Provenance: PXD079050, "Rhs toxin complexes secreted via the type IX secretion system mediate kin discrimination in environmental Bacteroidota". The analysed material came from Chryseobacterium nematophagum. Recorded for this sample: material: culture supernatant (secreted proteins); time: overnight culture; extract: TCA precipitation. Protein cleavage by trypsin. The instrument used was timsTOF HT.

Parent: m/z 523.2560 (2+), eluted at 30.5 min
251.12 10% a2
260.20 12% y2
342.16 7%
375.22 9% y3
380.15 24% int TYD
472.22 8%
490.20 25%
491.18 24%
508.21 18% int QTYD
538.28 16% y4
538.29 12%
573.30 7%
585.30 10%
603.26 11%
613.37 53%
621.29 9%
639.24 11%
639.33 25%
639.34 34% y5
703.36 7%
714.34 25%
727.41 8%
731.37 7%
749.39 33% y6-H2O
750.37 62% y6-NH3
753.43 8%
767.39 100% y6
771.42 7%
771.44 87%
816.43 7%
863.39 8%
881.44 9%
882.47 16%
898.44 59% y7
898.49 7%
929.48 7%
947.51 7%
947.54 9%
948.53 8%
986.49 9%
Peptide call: FMQTYDIK - confident
Mods: none | Precursor error: +2.3 ppm | Matched intensity: 46% | Backbone bonds with an ion: 6 of 7 | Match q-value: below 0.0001 | Protein match: Phosphoribosylamine--glycine ligase (purD, A0A3M7LCL0) | Protein positions: 107-114 | Species: Chryseobacterium nematophagum | Measured neutral mass: 1044.497 Da | Residues the ladder does not order: I7-K8